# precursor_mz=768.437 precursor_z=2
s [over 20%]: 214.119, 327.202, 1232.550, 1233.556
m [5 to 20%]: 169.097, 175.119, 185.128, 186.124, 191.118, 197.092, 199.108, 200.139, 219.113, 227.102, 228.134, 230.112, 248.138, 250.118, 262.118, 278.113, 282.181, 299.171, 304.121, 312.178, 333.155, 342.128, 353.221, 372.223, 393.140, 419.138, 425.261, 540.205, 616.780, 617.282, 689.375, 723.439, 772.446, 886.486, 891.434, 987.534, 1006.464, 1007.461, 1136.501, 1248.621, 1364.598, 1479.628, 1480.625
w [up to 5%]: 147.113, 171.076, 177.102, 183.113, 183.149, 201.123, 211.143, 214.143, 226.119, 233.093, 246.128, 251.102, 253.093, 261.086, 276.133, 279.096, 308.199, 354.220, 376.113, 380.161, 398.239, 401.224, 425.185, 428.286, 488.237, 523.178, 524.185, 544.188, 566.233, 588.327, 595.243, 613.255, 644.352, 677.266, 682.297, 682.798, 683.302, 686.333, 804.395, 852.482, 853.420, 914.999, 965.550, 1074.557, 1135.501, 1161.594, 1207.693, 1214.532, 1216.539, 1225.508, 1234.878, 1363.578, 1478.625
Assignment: TQVELLEPPTPALK - good
Mods: none
Elemental formula: C70H118N16O22
Calculated monoisotopic mass: 1534.8607 Da
Intensity explained: 5%
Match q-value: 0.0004
From protein: Glycogen [starch] synthase, muscle (GYS1, A7MB78)
Precursor neutral mass: 1534.859 Da
Order taken from the database: T1-Q2, E4-L6, P8-T10, P11-L13
Peak identities:
147.113	y1
230.112	b2
353.221	y7-H2O++
428.286	y4
723.439	y7
852.482	y8
1207.693	y11
Probably mixed in: QFC(cam)LQNAQHDPLLTGVSSSTNPFRPQK, charge 4, m/z 768.38; its peaks: b2 276.133, y3 372.223, y6 772.446, y7 886.486, y8 987.534, y10 1161.594

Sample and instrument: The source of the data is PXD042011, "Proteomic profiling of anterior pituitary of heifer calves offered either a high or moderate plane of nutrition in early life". Material from Bos taurus was analysed. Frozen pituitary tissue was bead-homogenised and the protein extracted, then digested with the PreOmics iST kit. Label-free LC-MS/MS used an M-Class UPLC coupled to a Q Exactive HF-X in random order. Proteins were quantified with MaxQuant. The sample: material: anterior pituitary; time: 21 weeks of age. Digestion: trypsin. Fragmentation | HCD.